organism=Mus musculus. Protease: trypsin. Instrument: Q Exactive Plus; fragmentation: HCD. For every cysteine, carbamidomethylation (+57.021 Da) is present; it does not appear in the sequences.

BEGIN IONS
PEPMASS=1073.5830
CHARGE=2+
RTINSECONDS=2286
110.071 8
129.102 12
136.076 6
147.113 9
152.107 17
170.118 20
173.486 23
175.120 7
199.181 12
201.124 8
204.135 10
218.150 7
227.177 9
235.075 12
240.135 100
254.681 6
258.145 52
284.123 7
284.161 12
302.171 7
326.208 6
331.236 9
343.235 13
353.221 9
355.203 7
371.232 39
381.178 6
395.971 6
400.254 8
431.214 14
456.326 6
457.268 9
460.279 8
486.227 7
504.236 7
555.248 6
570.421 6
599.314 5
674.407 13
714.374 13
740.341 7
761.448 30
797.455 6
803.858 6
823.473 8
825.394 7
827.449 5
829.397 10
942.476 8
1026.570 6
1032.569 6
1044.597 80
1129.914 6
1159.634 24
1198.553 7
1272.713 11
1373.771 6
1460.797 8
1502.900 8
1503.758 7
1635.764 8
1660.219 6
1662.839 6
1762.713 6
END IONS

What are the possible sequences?
GSLLIDSSTIDPSVSK[hydroxyisobutyryl]ELAK (0.90)

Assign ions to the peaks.
  147.113 y1 +K
  218.150 y2 +A
  331.236 y3 +L
  460.279 y4 +E
  674.407 y5 +K[hydroxyisobutyryl]
  761.448 y6 +S
  1044.597 y9 +PSV
  1159.634 y10 +D
  1272.713 y11 +I
  1373.771 y12 +T
  1460.797 y13 +S
  1662.839 y15 +DS
  258.145 b3 +GSL
  371.232 b4 +L
  129.102 y1-H2O
  201.124 y2-NH3
  1026.570 y9-H2O
  240.135 b3-H2O
  353.221 b4-H2O
  343.235 a4
  199.181 int LL-CO
  227.177 int LL
  284.161 int PSV
  302.171 int SK[hydroxyisobutyryl]
  431.214 int SK[hydroxyisobutyryl]E
  457.268 int K[hydroxyisobutyryl]EL
  714.374 int PSVSK[hydroxyisobutyryl]E

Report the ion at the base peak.
m/z 240.135 is identified as b3-H2O, representing the first 3 residues (GSL), charge 1+ after loss of water.

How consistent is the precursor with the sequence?
The computed m/z is 1073.5781; the error is therefore +4.6 ppm.